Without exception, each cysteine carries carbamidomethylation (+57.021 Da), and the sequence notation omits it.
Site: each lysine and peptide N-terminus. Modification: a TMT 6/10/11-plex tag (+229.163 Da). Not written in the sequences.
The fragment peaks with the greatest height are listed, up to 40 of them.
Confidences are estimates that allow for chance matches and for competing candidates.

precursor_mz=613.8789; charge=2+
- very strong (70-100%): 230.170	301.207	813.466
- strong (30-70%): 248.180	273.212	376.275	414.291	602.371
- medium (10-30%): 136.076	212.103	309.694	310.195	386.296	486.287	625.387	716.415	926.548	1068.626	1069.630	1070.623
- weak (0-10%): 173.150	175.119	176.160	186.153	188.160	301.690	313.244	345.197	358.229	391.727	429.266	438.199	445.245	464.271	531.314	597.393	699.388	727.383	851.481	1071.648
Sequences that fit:
#1 ALPNPEK [0.98]
PTMs: only the fixed ones
Mass error: -0.3 ppm
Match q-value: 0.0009
Measured neutral mass: 1225.743 Da
Order taken from the database: P5-E6
Interpreted peaks: 212.10 = int. PN; 230.17 = tag ion; 273.21 = a1; 301.21 = b1; 376.28 = y1; 386.30 = a2; 414.29 = b2; 438.20 = int. PNPE; 597.39 = a4; 602.37 = y3; 625.39 = b4; 699.39 = y4-NH3; 716.42 = y4; 813.47 = y5; 851.48 = b6; 926.55 = y6

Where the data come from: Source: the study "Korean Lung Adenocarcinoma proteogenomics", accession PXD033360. organism=Homo sapiens. Recorded for this sample: material: lung tissue; clinical group: never-smoker lung adenocarcinoma without EGFR or ALK alteration; extract: tryptic peptides, high-pH reversed-phase fraction, global proteome; fraction: 23. Proteins were proteolysed with trypsin. Tandem mass spectra were obtained on Q Exactive by means of HCD fragmentation.